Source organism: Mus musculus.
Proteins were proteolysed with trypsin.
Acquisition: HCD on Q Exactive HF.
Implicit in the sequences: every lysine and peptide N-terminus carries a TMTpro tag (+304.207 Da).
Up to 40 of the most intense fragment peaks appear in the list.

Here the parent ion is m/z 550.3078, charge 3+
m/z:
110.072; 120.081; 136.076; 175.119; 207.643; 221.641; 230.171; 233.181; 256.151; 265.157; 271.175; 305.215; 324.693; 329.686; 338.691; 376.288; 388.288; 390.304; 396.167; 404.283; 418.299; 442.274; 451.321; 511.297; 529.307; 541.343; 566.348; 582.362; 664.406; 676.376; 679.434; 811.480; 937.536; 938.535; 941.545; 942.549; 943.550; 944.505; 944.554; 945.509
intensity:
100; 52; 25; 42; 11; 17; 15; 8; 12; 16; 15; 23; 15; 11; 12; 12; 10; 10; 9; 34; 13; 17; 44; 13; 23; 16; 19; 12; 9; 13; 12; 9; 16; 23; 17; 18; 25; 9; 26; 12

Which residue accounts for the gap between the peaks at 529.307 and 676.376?
A residue mass of 147.068, that of phenylalanine (F), matches the observed gap of 147.069.

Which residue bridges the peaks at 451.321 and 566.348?
Gap of 115.027 observed, consistent with residue mass 115.027 for aspartate (D).

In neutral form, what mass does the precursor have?
1647.902 Da, obtained as 3 × (m/z − 1.00728).

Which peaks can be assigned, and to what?
y1: 451.321
y2: 566.348
y3: 679.434
b1: 442.274
b1^2: 221.641
b2: 529.307
b2^2: 265.157
b3: 676.376
b3^2: 338.691
b2-H2O: 511.297
b2-H2O^2: 256.151
b3-H2O^2: 329.686
immonium H: 110.072
immonium F: 120.081
immonium Y: 136.076
tag ion: 305.215

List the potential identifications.
HSFYMLDK
Conf.: firm

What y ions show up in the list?
y1, y2 and y3.

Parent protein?
Integrin alpha-1 (Itga1, Q3V3R4), residues 758 to 765.

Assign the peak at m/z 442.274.
It is b1 at m/z 442.274: the first residue (H), charge 1+.

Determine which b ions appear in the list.
b1, b2 and b3.